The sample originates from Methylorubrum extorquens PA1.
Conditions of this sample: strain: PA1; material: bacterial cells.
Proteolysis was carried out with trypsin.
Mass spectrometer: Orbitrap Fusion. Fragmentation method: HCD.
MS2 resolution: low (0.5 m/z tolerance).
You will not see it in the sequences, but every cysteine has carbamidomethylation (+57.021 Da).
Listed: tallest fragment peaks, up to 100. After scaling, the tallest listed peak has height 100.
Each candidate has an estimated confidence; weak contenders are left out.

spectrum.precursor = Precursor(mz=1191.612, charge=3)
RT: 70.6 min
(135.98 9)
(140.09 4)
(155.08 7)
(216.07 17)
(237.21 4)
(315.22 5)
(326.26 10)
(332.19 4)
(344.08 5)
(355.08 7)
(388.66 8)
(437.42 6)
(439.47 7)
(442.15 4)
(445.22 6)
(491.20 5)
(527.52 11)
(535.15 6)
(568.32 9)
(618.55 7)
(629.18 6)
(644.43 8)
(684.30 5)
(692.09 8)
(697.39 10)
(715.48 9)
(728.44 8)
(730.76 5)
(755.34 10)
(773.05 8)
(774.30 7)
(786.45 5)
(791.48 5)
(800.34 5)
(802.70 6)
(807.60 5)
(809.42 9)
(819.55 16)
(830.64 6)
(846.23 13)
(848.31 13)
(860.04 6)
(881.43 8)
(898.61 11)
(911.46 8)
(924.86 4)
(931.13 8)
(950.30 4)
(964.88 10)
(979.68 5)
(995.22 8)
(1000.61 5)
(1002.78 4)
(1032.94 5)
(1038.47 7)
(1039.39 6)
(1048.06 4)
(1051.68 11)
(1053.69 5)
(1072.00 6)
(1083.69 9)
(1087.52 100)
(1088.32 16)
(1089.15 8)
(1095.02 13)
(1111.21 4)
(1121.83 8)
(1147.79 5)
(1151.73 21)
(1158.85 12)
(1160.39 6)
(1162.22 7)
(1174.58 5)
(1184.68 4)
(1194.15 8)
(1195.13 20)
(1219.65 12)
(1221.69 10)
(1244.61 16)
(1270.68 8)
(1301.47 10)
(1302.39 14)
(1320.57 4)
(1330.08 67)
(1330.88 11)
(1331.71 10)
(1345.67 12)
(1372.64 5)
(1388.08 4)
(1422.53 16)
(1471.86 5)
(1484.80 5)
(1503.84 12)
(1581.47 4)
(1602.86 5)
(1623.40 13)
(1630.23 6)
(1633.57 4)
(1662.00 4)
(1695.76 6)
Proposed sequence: TNVPGVYAIGDVAGPPMLAHKAEHEGVLCVETIK (45%); else TNVPGVYAIGDVAGPPMLAHKAEHEGVICVETIK (45%)
The sequence fits with Ile and with Leu.
Neutral mass: 3571.814 Da
Explained peaks (top candidate):
135.98	Imm-Y
216.07	b2
315.22	b3
568.32	b6
809.42	b24^3+
898.61	b9-NH3 or b27-H2O^3+
1000.61	y9-H2O
1032.94	y18^2+
1087.52	b11
1147.79	y10
1158.85	y21^2+
1194.15	y22^2+
1301.47	y24^2+
1330.08	y25^2+
1484.80	y13
1581.47	y30^2+